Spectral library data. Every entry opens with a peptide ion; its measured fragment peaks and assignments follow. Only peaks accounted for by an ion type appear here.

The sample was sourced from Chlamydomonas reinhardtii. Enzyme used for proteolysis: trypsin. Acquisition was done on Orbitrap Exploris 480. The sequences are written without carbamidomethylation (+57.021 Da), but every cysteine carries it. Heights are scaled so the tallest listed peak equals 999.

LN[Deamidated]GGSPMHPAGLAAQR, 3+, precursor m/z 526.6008
[
- 169.0978 [54] <internal PA>
- 173.0568 [36] <internal N[Deamidated]G>
- 175.1196 [228] <y1>
- 200.1038 [37] <internal AQ>
- 226.1197 [39] <internal PAG>
- 229.1196 [54] <b2>
- 366.1587 [63] <internal PMH>
- 392.2291 [42] <y8++>
- 445.2534 [49] <y4>
- 460.7574 [71] <y9++>
- 574.8043 [120] <y11++>
- 615.3601 [110] <y6>
- 675.3436 [81] <y14++>
- 675.8447 [113] <y14++ iso1>
- 686.3960 [103] <y7>
- 723.8484 [53] <y15-H2O++>
- 724.3469 [64] <y15-NH3++>
- 732.8563 [232] <y15++>
- 733.3570 [273] <y15++ iso1>
- 783.4489 [999] <y8>
- 920.5090 [110] <y9>
- 1051.5526 [37] <y10>
- 1148.6040 [36] <y11>
- 1149.6090 [40] <y11 iso1>
]
How sure: 0.99